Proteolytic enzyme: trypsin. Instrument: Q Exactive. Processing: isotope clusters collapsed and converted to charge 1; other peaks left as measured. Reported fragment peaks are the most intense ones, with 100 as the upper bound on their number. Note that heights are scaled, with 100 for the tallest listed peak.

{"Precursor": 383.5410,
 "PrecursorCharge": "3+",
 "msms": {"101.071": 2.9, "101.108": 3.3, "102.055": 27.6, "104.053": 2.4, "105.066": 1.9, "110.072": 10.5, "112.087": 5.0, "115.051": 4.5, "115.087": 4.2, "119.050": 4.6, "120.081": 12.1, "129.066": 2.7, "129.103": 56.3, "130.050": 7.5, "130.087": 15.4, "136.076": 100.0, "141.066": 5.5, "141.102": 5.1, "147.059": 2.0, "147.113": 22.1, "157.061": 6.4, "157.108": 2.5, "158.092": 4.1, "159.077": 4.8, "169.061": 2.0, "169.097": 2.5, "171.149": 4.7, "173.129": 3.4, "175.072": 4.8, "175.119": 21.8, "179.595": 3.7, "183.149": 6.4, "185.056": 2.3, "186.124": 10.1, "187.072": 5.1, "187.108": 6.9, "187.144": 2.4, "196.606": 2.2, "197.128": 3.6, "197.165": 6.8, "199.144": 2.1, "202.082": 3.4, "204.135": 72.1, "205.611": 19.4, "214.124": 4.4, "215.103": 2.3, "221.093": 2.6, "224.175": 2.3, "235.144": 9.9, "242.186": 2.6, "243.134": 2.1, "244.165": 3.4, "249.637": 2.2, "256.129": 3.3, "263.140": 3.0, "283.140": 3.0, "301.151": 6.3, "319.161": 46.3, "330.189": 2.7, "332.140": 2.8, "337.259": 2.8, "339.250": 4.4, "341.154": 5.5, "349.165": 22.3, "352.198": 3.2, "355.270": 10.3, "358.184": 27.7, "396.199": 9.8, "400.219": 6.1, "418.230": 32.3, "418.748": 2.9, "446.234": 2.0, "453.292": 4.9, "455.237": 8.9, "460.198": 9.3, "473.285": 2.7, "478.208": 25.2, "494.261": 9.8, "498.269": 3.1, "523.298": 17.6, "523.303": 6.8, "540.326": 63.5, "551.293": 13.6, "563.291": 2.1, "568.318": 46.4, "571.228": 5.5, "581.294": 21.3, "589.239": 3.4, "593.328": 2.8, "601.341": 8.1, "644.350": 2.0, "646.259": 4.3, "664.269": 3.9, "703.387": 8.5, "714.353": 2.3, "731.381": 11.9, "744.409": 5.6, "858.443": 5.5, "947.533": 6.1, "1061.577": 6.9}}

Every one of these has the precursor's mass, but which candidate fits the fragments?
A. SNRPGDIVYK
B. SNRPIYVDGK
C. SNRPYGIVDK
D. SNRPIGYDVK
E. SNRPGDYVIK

B, SNRPIYVDGK. Compare the matched b and y ions: 7 for A, 13 for B, 7 for C, 9 for D and 7 for E.

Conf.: 0.99
Fragment annotation: {"immonium Y": 136.076, "y2": 204.135, "a5": 540.326, "y1-H2O": 129.103, "b5": 568.318, "y3": 319.161, "y4": 418.230, "b3": 358.184, "y1": 147.113, "y5": 581.294, "y1-NH3": 130.087, "b5-NH3": 551.293, "b6": 731.381, "y2-H2O": 186.124, "internal YV-CO": 235.144, "b4": 455.237, "a6": 703.387, "y9": 1061.577, "y2-NH3": 187.108, "y3-H2O": 301.151, "y8": 947.533, "y4-H2O": 400.219, "b3-NH3": 341.154, "immonium R-NH3": 112.087, "b3^2+": 179.595, "b2": 202.082, "immonium K": 101.108, "internal YV": 263.140, "a3": 330.189, "b2-NH3": 185.056, "internal VD": 215.103, "b6-NH3": 714.353}